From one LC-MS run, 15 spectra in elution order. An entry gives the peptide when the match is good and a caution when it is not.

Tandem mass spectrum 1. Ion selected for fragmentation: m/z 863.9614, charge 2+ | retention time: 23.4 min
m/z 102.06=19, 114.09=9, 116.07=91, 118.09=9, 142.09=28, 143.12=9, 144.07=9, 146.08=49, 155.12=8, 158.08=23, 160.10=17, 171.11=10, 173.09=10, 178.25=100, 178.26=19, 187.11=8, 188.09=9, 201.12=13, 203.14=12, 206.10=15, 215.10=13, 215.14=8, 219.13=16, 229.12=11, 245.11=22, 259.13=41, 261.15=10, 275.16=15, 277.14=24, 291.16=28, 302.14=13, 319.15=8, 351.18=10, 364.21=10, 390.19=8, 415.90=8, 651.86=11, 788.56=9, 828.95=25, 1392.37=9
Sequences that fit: no peptide assigned

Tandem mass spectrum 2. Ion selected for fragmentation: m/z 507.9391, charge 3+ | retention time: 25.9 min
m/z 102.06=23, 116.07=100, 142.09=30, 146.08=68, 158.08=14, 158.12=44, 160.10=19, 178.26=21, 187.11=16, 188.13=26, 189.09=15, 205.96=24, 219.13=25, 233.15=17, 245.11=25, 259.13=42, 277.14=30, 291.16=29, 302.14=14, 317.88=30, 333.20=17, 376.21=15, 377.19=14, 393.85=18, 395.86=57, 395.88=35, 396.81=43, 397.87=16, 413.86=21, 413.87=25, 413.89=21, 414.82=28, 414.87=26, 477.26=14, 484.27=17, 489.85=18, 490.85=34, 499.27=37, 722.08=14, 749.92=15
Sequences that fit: not identified

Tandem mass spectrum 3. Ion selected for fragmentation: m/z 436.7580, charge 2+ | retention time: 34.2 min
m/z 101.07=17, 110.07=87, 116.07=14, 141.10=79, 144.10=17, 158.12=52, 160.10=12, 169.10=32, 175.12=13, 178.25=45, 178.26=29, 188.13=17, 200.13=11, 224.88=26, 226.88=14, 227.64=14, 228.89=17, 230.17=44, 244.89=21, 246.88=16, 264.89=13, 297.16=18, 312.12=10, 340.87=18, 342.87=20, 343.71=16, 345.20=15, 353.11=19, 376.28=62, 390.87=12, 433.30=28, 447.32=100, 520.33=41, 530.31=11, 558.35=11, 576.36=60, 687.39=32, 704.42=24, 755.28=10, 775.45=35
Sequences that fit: no reliable match

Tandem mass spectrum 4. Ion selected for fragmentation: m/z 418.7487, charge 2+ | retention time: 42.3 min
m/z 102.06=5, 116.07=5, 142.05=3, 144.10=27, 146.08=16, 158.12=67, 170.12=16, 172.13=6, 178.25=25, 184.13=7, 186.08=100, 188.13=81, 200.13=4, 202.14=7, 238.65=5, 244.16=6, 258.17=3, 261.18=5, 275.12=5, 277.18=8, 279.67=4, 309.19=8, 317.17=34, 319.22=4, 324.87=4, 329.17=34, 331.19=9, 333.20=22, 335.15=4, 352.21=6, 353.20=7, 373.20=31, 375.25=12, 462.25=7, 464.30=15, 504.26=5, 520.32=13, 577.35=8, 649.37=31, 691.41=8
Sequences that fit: not identified

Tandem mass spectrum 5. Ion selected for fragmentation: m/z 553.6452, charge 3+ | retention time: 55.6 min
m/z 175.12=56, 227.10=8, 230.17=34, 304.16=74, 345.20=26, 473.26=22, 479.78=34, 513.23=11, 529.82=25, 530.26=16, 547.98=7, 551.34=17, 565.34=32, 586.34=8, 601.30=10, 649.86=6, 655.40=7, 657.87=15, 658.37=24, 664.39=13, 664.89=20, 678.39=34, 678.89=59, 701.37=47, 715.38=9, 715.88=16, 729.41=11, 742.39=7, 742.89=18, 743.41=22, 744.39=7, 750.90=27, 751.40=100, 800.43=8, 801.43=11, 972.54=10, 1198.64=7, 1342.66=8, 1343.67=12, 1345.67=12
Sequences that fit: unknown

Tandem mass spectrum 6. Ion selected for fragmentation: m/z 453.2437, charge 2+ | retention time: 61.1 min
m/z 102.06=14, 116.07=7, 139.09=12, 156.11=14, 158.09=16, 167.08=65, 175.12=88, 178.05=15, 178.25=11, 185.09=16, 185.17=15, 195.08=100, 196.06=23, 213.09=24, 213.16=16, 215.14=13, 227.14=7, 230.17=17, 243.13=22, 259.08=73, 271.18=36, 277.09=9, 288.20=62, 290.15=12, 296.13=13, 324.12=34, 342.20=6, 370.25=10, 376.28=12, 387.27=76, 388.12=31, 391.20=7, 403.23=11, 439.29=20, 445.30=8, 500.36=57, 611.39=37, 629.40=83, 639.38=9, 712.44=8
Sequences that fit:
- (+42.01)-M(+15.99)SEVIIR - 55%
- (+42.01)-M(+15.99)SEIVIR - 5%
- something else - 40%
The order of two neighbouring residues is in doubt.
Explained peaks for the first candidate: 102.06 -> immonium E, 158.09 -> y1-NH3, 175.12 -> y1, 185.17 -> internal-VI-CO, 213.09 -> b2-CH4SO, 213.16 -> internal-VI, 259.08 -> b2-H2O, 271.18 -> y2-NH3, 277.09 -> b2, 288.20 -> y2, 342.20 -> internal-EVI, 388.12 -> b3-H2O, 500.36 -> y4, 611.39 -> y5-H2O, 629.40 -> y5

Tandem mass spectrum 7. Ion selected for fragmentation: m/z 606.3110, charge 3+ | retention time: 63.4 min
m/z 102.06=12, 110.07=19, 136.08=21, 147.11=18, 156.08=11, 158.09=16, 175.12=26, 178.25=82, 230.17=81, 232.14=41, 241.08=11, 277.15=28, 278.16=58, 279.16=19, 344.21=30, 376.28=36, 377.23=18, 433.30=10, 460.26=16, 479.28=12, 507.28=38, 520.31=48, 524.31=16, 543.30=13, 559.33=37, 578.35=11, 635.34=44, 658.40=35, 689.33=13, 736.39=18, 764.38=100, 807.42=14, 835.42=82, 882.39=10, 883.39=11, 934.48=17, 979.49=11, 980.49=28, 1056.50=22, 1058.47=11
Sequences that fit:
- (+229.16)-AYNAENYQEEK(+229.16) - 30%
- something else - 70%
Explained peaks: 102.06 -> immonium E, 136.08 -> immonium Y, 230.17 -> tag ion, 376.28 -> y1

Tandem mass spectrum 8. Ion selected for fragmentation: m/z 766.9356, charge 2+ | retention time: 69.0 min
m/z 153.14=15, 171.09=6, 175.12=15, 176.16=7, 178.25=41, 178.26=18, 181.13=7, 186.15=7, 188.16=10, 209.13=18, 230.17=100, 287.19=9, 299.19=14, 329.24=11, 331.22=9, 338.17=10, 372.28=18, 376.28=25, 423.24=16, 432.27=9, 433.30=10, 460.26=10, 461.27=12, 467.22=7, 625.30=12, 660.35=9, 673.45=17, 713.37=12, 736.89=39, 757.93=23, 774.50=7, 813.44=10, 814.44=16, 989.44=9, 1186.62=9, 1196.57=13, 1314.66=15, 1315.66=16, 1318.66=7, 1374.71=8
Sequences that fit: unknown

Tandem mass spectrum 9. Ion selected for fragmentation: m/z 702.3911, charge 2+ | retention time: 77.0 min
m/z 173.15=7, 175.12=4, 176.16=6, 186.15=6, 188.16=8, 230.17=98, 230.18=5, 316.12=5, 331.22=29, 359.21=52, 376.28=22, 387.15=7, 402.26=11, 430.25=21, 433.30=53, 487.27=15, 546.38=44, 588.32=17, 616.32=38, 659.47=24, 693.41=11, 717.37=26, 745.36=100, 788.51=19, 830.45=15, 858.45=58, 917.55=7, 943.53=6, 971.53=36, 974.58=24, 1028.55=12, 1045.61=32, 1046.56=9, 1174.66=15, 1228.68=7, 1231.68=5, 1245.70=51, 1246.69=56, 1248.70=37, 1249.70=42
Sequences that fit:
- (+229.16)-QDIDAGSSLLR - 45%
- (+229.16)-QEELAQTISR - 10%
- something else - 45%
More than one peptide fits the precursor and some of the fragments.
Explained peaks for the first candidate: 175.12 -> y1, 230.17 -> tag ion, 1028.55 -> y10-H2O, 1046.56 -> y10
Looks chimeric with: (+229.16)-EAGEEILGK(+229.16), 2+, precursor 702.41. Ions: 376.28 -> y1, 430.25 -> b2, 433.30 -> y2, 487.27 -> b3, 546.38 -> y3, 616.32 -> b4, 659.47 -> y4, 745.36 -> b5, 788.51 -> y5, 858.45 -> b6, 917.55 -> y6, 971.53 -> b7, 974.58 -> y7, 1045.61 -> y8

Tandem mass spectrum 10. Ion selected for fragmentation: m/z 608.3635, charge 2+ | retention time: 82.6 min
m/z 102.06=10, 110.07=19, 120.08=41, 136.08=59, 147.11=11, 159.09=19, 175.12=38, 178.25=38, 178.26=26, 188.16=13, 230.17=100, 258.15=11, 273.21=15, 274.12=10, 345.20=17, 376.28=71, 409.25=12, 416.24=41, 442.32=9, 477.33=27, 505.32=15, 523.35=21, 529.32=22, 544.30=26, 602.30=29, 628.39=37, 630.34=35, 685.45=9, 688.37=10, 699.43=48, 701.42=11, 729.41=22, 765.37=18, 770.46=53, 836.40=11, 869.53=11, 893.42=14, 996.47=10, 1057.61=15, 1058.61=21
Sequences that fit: none found

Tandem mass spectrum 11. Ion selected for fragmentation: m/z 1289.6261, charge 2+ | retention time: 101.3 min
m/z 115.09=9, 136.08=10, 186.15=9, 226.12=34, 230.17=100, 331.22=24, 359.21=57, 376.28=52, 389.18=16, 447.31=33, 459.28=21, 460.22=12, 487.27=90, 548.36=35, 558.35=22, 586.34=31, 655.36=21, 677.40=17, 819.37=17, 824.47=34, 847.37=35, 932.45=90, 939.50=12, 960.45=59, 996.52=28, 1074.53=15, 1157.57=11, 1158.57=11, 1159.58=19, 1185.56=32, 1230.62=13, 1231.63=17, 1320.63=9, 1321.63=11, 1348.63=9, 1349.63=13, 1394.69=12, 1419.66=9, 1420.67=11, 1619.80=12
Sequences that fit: no peptide assigned

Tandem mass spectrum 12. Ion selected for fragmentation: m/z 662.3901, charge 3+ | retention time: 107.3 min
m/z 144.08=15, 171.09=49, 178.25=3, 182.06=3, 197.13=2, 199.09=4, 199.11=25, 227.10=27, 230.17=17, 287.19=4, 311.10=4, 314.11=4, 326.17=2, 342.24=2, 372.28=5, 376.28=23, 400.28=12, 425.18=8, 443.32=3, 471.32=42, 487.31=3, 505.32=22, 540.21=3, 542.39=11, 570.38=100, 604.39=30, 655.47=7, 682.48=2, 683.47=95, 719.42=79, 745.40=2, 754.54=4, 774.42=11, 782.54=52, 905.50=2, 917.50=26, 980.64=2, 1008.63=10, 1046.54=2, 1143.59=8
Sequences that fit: no reliable match

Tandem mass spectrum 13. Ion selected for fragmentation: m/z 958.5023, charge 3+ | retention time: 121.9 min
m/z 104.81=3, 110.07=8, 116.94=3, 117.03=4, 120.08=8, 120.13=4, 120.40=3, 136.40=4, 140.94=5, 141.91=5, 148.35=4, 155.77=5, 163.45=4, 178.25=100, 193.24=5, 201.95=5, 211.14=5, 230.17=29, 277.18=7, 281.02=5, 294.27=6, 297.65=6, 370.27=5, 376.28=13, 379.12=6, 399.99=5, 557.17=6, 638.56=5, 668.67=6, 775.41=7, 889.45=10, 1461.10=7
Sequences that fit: unassigned

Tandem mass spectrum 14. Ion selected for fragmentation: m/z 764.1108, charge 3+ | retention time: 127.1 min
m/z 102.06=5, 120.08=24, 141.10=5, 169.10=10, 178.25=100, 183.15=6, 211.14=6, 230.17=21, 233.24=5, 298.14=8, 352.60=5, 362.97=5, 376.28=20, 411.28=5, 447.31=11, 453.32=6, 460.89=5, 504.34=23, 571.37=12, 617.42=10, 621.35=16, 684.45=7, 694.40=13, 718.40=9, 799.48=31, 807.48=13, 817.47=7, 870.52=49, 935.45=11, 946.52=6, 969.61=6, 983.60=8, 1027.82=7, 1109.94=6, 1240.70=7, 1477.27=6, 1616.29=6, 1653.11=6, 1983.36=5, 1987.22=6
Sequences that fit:
- (+229.16)-VLEIDAIAADFATNLGAK(+229.16) - 99%
Error: +5.2 ppm
Stretches of unproven order: V1-E3, A8-D10, F11-N14
Explained peaks: 102.06 -> immonium E, 120.08 -> immonium F, 230.17 -> tag ion, 376.28 -> y1, 447.31 -> y2, 504.34 -> y3, 571.37 -> b3, 617.42 -> y4, 684.45 -> b4, 799.48 -> b5, 870.52 -> b6, 983.60 -> b7, 1240.70 -> b10

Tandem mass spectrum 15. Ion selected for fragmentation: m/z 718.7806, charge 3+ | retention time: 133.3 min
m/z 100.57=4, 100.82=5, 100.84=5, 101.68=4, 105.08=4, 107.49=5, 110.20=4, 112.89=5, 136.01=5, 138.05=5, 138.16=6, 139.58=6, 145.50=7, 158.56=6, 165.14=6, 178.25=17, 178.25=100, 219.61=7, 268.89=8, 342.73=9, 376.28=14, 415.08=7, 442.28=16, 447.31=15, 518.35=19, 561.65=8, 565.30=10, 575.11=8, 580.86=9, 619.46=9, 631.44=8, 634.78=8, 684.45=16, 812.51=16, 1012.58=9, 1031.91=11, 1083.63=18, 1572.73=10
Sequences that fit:
- (+229.16)-LDLIQAEAIVDLIAAK(+229.16) - 99%
Error: +5.7 ppm
Stretches of unproven order: L1-I4, A6-E7, I9-L12
Explained peaks: 376.28 -> y1, 447.31 -> y2, 518.35 -> y3, 631.44 -> y4, 684.45 -> b4, 812.51 -> b5, 1012.58 -> b7, 1083.63 -> b8

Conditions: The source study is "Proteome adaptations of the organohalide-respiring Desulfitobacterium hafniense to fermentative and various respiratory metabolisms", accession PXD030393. Species sampled: Desulfitobacterium hafniense DCB-2. Digestion of the proteins employed trypsin. These are HCD spectra acquired on Orbitrap Fusion Lumos.